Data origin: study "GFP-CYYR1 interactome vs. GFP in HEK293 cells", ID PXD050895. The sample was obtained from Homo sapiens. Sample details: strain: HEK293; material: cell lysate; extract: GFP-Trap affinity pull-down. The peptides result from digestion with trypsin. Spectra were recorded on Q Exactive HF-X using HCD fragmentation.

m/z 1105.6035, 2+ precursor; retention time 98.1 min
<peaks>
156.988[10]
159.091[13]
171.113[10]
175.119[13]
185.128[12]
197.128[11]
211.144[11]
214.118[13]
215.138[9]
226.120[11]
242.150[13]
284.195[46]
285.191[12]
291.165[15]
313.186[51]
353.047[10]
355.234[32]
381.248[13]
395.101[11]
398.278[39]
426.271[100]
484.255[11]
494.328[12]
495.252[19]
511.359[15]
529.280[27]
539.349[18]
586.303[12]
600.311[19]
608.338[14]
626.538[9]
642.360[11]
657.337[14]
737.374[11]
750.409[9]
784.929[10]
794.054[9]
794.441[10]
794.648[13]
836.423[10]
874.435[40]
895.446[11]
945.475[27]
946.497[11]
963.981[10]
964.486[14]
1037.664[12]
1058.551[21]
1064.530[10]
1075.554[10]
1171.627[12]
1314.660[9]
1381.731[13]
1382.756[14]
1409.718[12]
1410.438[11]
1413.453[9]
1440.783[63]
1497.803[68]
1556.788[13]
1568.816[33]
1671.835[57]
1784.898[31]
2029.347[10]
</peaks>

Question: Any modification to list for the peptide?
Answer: The answer is no.

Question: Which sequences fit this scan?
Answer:
1. GLIAAICAGPTALLAHEIGFGSK: 99%

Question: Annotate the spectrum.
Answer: b2 at 171.113; int IA at 185.128; b3 at 284.195; y3 at 291.165; b4 at 355.234; b5 at 426.271; y5 at 495.252; a6 at 511.359; b6 at 539.349; y6 at 608.338; b7 at 642.360; y7 at 737.374; y16^2 at 784.929; y17^2 at 836.423; y8 at 874.435; y9 at 945.475; y10 at 1058.551; y11 at 1171.627; y14 at 1440.783; y15 at 1497.803; y16 at 1568.816; y17 at 1671.835; y18 at 1784.898

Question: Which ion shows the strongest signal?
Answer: Peak m/z 426.271 -> b5: the first 5 residues (GLIAA), charge 1+.

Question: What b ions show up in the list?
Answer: b2, b3, b4, b5, b6 and b7.

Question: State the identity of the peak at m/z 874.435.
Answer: The ion observed at m/z 874.435 is y8. It represents the last 8 residues (HEIGFGSK), charge 1+.